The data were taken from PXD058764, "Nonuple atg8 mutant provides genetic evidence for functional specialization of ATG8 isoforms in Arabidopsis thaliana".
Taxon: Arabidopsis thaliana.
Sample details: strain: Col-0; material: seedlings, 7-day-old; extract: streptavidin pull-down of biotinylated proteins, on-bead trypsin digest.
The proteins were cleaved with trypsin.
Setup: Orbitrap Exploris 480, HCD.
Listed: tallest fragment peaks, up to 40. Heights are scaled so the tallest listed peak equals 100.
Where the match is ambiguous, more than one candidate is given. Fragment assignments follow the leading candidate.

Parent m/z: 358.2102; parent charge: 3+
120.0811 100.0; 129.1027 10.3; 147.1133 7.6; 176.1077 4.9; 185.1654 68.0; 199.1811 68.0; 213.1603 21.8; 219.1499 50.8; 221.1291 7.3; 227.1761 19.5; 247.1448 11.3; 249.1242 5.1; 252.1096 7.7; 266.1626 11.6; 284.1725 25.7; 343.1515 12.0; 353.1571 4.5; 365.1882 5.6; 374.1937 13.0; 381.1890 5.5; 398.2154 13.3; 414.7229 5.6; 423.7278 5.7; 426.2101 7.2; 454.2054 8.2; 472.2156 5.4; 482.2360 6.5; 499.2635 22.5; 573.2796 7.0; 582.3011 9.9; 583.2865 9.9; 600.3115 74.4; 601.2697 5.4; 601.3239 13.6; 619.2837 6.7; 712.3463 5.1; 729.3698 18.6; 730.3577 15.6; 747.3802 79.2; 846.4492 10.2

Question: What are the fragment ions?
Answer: 147.1133 [y1 +K], 284.1725 [y2 +H], 398.2154 [y3 +N], 499.2635 [y4 +T], 600.3115 [y5 +T], 747.3802 [y6 +F], 374.1937 [y6++], 846.4492 [y7 +V], 423.7278 [y7++], 227.1761 [b2 +II], 129.1027 [y1-H2O], 266.1626 [y2-H2O], 381.1890 [y3-NH3], 482.2360 [y4-NH3], 582.3011 [y5-H2O], 583.2865 [y5-NH3], 729.3698 [y6-H2O], 730.3577 [y6-NH3], 365.1882 [y6-H2O++], 414.7229 [y7-H2O++], 199.1811 [a2], 185.1654 [int IV-CO], 213.1603 [int IV], 219.1499 [int VF-CO], 221.1291 [int FT-CO], 247.1448 [int VF], 249.1242 [int FT], 252.1096 [int NH], 353.1571 [int TNH], 454.2054 [int TTNH], 120.0811 [F immonium]

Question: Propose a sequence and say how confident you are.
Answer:
1) IIVFTTNHK	0.99

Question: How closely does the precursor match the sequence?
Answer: Against the calculated m/z of 358.2098, the error is +1.0 ppm.

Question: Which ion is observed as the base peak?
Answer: m/z 120.0811 corresponds to F immonium, i.e. the immonium ion of phenylalanine.